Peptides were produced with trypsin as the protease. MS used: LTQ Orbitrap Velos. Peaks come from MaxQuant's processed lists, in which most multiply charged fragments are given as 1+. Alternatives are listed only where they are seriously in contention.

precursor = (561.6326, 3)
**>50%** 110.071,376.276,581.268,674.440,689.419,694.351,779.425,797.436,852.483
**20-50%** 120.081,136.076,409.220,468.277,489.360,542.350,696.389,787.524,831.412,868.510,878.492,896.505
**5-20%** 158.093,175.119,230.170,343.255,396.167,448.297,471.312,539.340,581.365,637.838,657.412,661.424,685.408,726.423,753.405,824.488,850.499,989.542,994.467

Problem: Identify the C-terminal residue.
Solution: That is arginine (R).

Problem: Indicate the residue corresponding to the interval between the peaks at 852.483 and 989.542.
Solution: The distance between the peaks is 137.059, which fits the residue mass of histidine (H), 137.059.

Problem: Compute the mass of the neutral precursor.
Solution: 1681.876 Da; that is (m/z − 1.00728) times 3.

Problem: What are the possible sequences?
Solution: (tmt)-AGIAFYHLGDYAR, probability 99%

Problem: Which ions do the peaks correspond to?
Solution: 110.071 immonium H, 689.419 b5, 694.351 y6, 852.483 b6, 581.268 y5, 136.076 immonium Y, 831.412 y7, 542.350 b4, 120.081 immonium F, 409.220 y3, 230.170 tag ion, 471.312 b3, 175.119 y1, 824.488 a6, 989.542 b7, 661.424 a5, 158.093 y1-NH3, 994.467 y8, 637.838 b10++

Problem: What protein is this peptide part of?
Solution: Tetratricopeptide repeat protein 9B (Ttc9b, Q9D6E4), residues 175 to 187.

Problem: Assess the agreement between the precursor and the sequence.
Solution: Using the theoretical m/z of 561.6333, one obtains an error of -1.2 ppm.

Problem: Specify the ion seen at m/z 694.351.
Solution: The annotation at m/z 694.351 is y6, which stands for the last 6 residues (LGDYAR), charge 1+.